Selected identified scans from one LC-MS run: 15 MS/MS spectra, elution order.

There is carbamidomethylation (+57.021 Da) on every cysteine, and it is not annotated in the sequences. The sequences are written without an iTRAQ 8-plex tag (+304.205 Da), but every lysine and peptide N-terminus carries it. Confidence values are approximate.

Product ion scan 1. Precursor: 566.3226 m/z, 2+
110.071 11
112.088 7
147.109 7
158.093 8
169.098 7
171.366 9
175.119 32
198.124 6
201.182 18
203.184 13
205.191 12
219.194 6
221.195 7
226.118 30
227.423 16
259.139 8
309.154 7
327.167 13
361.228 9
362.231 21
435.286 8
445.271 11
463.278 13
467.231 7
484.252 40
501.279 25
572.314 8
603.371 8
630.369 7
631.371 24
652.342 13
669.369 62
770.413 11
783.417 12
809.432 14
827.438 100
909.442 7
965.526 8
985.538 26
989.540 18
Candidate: GTPAPQTR
Confidence in the match: 0.99
PTMs: only the fixed ones; Elemental formula: C41[13C]7H82N15[15N]O15; Calculated mass: 1130.6351 Da; Mass error: -3.9 ppm; Share of listed intensity explained: 53%
Fragment matches: y1 175.119, y4 501.279, y5 572.314, y6 669.369, y7 770.413, b1 362.231, b2 463.278, b4 631.371, y1-NH3 158.093, y2-NH3 259.139, y4-NH3 484.252, y6-NH3 652.342, b2-H2O 445.271, a2 435.286, PA internal 169.098, PQ-CO internal 198.124, PQ internal 226.118, PQT-H2O internal 309.154, PQT internal 327.167, immonium R-NH3 112.088

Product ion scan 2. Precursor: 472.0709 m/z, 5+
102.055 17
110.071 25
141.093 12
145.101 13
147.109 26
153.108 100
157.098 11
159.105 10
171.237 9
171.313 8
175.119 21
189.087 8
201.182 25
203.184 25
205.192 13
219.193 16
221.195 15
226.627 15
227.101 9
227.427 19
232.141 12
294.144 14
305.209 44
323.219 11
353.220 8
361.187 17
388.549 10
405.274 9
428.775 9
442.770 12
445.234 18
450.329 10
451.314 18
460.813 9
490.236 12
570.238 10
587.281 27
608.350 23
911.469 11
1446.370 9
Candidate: M(+15.99)KQEPVKPEEGR
Confidence in the match: 0.99
PTMs: oxidation on M1; Elemental formula: C81[13C]21H174N27[15N]3O30S; Calculated mass: 2355.3348 Da; Mass error: -7.1 ppm; Share of listed intensity explained: 19%
Fragment matches: y1 175.119, y2 232.141, y3 361.187, y5 587.281, y5++ 294.144, y8++ 608.350, immonium E 102.055

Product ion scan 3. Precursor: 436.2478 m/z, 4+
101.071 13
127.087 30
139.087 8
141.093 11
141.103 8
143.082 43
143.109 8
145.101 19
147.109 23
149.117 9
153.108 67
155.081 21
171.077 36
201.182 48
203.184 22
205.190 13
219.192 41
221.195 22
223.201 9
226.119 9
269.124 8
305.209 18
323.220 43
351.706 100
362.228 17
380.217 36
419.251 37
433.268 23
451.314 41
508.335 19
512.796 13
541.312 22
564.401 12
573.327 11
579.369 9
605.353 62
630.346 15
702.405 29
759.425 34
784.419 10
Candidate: GGPGGPGPQGPAGK
Confidence in the match: 0.99
PTMs: only the fixed ones; Elemental formula: C62[13C]14H124N22[15N]2O22; Calculated mass: 1740.9732 Da; Mass error: -6.4 ppm; Share of listed intensity explained: 19%
Fragment matches: y1 451.314, y2 508.335, y3 579.369, b1 362.228, b2 419.251, b4 573.327, b5 630.346, b7 784.419, immonium Q 101.071, whole tag 305.209

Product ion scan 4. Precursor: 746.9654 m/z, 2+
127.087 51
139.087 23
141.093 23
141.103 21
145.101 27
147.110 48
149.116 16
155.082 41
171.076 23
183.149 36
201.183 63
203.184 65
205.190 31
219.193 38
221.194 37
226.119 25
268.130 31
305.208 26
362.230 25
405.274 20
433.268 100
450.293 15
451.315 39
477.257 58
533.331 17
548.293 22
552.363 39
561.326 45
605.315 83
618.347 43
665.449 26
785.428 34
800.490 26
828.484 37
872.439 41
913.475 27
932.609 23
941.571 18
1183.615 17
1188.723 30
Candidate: QQGPILTK
Confidence in the match: 0.99
PTMs: only the fixed ones; Elemental formula: C53[13C]14H117N17[15N]2O18; Calculated mass: 1491.9234 Da; Mass error: -4.8 ppm; Share of listed intensity explained: 33%
Fragment matches: y1 451.315, y2 552.363, y3 665.449, y6 932.609, b1 433.268, b2 561.326, b3 618.347, b5 828.484, b6 941.571, a1 405.274, a2 533.331, a5 800.490, whole tag 305.208

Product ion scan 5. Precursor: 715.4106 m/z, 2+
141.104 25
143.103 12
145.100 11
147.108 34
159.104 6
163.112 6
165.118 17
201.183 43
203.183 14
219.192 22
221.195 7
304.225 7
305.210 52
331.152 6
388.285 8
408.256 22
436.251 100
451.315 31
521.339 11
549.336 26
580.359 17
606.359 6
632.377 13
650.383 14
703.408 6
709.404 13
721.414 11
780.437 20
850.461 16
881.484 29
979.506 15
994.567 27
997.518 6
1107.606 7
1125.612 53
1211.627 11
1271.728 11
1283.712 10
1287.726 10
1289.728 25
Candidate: MLTAEEK
Confidence in the match: 0.99
PTMs: only the fixed ones; Elemental formula: C48[13C]14H108N14[15N]2O19S; Calculated mass: 1428.8108 Da; Mass error: -2.9 ppm; Share of listed intensity explained: 54%
Fragment matches: y1 451.315, y2 580.359, y3 709.404, y4 780.437, y5 881.484, y6 994.567, b1 436.251, b2 549.336, b3 650.383, b4 721.414, b5 850.461, b6 979.506, b3-H2O 632.377, b4-H2O 703.408, a1 408.256, a2 521.339, whole tag 305.210

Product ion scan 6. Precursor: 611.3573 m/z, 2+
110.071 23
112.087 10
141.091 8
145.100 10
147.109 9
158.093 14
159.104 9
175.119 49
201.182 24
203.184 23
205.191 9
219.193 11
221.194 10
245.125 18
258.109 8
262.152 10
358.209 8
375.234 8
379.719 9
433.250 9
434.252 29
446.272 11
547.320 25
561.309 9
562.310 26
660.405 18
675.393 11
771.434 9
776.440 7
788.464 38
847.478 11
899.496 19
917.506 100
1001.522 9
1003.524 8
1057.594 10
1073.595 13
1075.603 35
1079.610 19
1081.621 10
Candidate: EQITALSR
Confidence in the match: 0.99
PTMs: only the fixed ones; Elemental formula: C45[13C]7H92N15[15N]O17; Calculated mass: 1220.7032 Da; Mass error: -2.5 ppm; Share of listed intensity explained: 43%
Fragment matches: y1 175.119, y2 262.152, y3 375.234, y4 446.272, y5 547.320, y6 660.405, y7 788.464, b1 434.252, b2 562.310, b3 675.393, b4 776.440, b5 847.478, y1-NH3 158.093, y2-NH3 245.125, y3-NH3 358.209, y7-NH3 771.434, immonium R-NH3 112.087

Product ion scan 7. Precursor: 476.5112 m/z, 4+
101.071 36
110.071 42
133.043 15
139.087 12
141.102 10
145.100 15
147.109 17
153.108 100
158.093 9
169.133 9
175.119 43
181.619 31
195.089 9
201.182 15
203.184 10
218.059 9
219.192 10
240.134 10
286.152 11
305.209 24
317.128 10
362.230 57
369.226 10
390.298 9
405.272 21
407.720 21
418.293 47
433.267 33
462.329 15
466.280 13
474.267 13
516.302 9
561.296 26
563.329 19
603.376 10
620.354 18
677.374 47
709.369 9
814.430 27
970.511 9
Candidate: LQGAVCGVHGGPPPPR
Confidence in the match: 0.99
PTMs: only the fixed ones; Elemental formula: C76[13C]7H135N26[15N]O22S; Calculated mass: 1902.0201 Da; Mass error: -2.3 ppm; Share of listed intensity explained: 45%; Protein's organism: Capra hircus
Fragment matches: y1 175.119, y3 369.226, y4 466.280, y5 563.329, y6 620.354, y7 677.374, y8 814.430, y8++ 407.720, y10 970.511, b1 418.293, b3 603.376, y1-NH3 158.093, a1 390.298, VCG internal 317.128, immonium Q 101.071, immonium H 110.071, immonium C(cam) 133.043

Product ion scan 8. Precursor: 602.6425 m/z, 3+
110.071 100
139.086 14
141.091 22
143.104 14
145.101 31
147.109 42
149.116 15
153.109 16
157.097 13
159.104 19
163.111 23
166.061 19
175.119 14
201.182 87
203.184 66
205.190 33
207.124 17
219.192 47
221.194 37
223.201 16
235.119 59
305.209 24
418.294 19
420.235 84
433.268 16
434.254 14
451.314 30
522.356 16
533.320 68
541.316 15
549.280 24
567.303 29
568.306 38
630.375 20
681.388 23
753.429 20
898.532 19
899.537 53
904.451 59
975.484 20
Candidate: IDPHAPSEM(+15.99)LYGR
Confidence in the match: 0.90
PTMs: oxidation on M9; Elemental formula: C72[13C]7H124N21[15N]O24S; Calculated mass: 1804.9085 Da; Mass error: -1.6 ppm; Share of listed intensity explained: 25%
Fragment matches: y1 175.119, b1 418.294, b2 533.320, b3 630.375, y8-CH4SO 904.451, y9-CH4SO 975.484, b8-H2O++ 567.303, immonium H 110.071

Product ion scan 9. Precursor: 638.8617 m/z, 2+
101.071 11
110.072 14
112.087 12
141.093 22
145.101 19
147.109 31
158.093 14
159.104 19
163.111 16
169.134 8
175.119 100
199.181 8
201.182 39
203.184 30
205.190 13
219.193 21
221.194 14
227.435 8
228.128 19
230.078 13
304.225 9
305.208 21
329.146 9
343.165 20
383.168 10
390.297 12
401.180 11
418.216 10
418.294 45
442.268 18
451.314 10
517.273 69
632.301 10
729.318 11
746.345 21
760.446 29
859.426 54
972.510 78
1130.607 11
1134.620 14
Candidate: ILNDVQDR
Confidence in the match: 0.99
PTMs: only the fixed ones; Elemental formula: C47[13C]7H93N16[15N]O18; Calculated mass: 1275.7090 Da; Mass error: -0.1 ppm; Share of listed intensity explained: 47%
Fragment matches: y1 175.119, y4 517.273, y5 632.301, y6 746.345, y7 859.426, b1 418.294, b4 760.446, y1-NH3 158.093, y3-NH3 401.180, y6-NH3 729.318, a1 390.297, ND internal 230.078, NDV internal 329.146, immonium Q 101.071, immonium R-NH3 112.087

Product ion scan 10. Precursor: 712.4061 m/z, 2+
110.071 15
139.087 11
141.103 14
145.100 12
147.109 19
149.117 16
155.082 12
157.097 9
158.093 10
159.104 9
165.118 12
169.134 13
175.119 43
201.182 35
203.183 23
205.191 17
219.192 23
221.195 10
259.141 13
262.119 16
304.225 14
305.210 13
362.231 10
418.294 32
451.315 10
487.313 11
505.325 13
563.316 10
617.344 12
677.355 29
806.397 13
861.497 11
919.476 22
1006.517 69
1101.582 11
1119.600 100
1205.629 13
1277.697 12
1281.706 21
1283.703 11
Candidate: LSLENSVTTR
Confidence in the match: 0.99
PTMs: only the fixed ones; Elemental formula: C53[13C]7H106N17[15N]O21; Calculated mass: 1422.7985 Da; Mass error: -0.6 ppm; Share of listed intensity explained: 38%; Protein's organism: Capra hircus
Fragment matches: y1 175.119, y5 563.316, y6 677.355, y7 806.397, y8 919.476, y9 1006.517, b1 418.294, b2 505.325, b5 861.497, y1-NH3 158.093, y2-NH3 259.141, b2-H2O 487.313, whole tag 305.210

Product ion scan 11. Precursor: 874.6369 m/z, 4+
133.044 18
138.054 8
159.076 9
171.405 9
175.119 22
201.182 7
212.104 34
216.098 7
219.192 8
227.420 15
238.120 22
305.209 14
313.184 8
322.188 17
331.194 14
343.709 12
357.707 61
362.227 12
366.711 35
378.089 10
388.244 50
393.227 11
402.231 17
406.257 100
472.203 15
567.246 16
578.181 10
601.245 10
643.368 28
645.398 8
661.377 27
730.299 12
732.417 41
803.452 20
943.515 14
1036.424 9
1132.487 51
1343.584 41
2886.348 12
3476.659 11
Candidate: TPGTAAASAGGTGDDGACGCLPNPGTFEECHR
Confidence in the match: 0.90
PTMs: only the fixed ones; Elemental formula: C134[13C]7H219N44[15N]O53S3; Calculated mass: 3494.5192 Da; Mass error: -0.2 ppm; Share of listed intensity explained: 56%
Fragment matches: y1 175.119, y3 472.203, y4 601.245, y5 730.299, y9 1132.487, y11 1343.584, b1 406.257, b4 661.377, b5 732.417, b6 803.452, b4-H2O 643.368, b8-H2O 943.515, GT internal 159.076, PN internal 212.104, SAG internal 216.098, CGC internal 378.089, immonium C(cam) 133.044, whole tag 305.209

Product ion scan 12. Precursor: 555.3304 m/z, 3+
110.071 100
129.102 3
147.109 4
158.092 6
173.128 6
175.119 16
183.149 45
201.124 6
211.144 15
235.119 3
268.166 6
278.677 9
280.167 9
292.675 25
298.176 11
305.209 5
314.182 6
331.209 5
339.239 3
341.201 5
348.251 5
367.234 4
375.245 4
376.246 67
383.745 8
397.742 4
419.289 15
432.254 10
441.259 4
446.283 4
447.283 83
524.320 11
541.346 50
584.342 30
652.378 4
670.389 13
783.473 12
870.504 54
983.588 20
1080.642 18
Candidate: AAHPLSIEPIGVR
Confidence in the match: 0.99
PTMs: only the fixed ones; Elemental formula: C68[13C]7H126N21[15N]O20; Calculated mass: 1662.9724 Da; Mass error: -1.8 ppm; Share of listed intensity explained: 94%; Protein's organism: Capra hircus
Fragment matches: y1 175.119, y3 331.209, y5 541.346, y6 670.389, y7 783.473, y8 870.504, y9 983.588, y10 1080.642, b1 376.246, b2 447.283, b3 584.342, b3++ 292.675, b4++ 341.201, b5++ 397.742, b6++ 441.259, y1-NH3 158.092, y3-NH3 314.182, y5-NH3 524.320, y6-H2O 652.378, b6-H2O++ 432.254, a1 348.251, a2 419.289, LS-CO internal 173.128, PL-CO internal 183.149, LS internal 201.124, PL internal 211.144, HP internal 235.119, PIG internal 268.166, PLS-H2O internal 280.167, PLS internal 298.176, PIGV internal 367.234, immonium H 110.071

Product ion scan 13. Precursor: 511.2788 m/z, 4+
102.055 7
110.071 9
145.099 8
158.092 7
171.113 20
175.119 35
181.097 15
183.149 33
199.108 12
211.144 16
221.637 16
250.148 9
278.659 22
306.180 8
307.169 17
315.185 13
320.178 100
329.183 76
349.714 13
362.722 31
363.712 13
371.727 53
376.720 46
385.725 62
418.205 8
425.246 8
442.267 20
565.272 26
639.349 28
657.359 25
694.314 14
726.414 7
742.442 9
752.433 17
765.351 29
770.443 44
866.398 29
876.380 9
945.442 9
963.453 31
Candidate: HGGTIPIVPTAEFQDR
Confidence in the match: 0.99
PTMs: only the fixed ones; Elemental formula: C84[13C]7H144N25[15N]O27; Calculated mass: 2041.0899 Da; Mass error: -1.9 ppm; Share of listed intensity explained: 81%
Fragment matches: y1 175.119, y3 418.205, y4 565.272, y5 694.314, y6 765.351, y7 866.398, y8 963.453, b1 442.267, b1++ 221.637, b2++ 250.148, b3++ 278.659, b4 657.359, b4++ 329.183, b5 770.443, b5++ 385.725, y1-NH3 158.092, y8-H2O 945.442, b4-H2O 639.349, b4-H2O++ 320.178, b5-H2O 752.433, b5-H2O++ 376.720, b6-H2O++ 425.246, PT-CO internal 171.113, PT-H2O internal 181.097, IP-CO internal 183.149, PT internal 199.108, IP internal 211.144, immonium E 102.055, immonium H 110.071

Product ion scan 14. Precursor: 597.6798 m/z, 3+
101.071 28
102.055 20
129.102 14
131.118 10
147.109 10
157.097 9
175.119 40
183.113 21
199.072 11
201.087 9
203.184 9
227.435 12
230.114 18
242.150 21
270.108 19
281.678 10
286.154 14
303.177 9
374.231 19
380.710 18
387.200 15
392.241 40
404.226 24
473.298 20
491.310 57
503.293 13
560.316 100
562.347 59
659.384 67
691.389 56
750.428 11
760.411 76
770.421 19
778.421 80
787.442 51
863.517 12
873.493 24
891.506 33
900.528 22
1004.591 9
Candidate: SVAESLLQVGVTQR
Confidence in the match: 0.99
PTMs: only the fixed ones; Elemental formula: C70[13C]7H135N22[15N]O25; Calculated mass: 1790.0205 Da; Mass error: -1.6 ppm; Share of listed intensity explained: 88%
Fragment matches: y1 175.119, y2 303.177, y3 404.226, y4 503.293, y5 560.316, y6 659.384, y7 787.442, y8 900.528, b1 392.241, b2 491.310, b3 562.347, b4 691.389, b5 778.421, b6 891.506, b7 1004.591, y2-NH3 286.154, y3-NH3 387.200, y7-NH3 770.421, b2-H2O 473.298, b5-H2O 760.411, b6-H2O 873.493, a5 750.428, a6 863.517, VG-CO internal 129.102, VG internal 157.097, AE internal 201.087, TQ internal 230.114, LQ internal 242.150, immonium Q 101.071, immonium E 102.055

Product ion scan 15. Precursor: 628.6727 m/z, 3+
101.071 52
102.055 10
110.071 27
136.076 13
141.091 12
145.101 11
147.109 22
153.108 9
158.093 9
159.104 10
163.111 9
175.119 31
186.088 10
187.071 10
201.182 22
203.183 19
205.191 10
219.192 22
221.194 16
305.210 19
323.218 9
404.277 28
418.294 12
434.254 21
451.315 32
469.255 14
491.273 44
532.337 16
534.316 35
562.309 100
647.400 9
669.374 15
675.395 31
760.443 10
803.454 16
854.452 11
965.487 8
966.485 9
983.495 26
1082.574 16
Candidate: EGAIQVQGQSLFFR
Confidence in the match: 0.90
PTMs: only the fixed ones; Elemental formula: C78[13C]7H134N23[15N]O24; Calculated mass: 1883.0208 Da; Mass error: -13.0 ppm; Share of listed intensity explained: 55%; Protein's organism: Capra hircus
Fragment matches: y1 175.119, y3 469.255, y5 669.374, y7 854.452, b1 434.254, b2 491.273, b3 562.309, b4 675.395, b5 803.454, y1-NH3 158.093, y8-NH3 965.487, a3 534.316, a4 647.400, QG internal 186.088, immonium Q 101.071, immonium E 102.055, whole tag 305.210, y8-NH3 M+1 966.485

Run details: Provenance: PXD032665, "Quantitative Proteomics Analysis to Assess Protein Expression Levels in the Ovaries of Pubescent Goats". The material is from Capra hircus. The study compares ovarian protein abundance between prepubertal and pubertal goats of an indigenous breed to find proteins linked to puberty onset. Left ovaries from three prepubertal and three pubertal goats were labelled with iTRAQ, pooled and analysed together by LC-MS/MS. Experimental condition: strain: Anhui white goat; material: ovary; itraq mix: prepubertal and pubertal ovaries. Digestion of the proteins employed trypsin. Instrument | Q Exactive HF.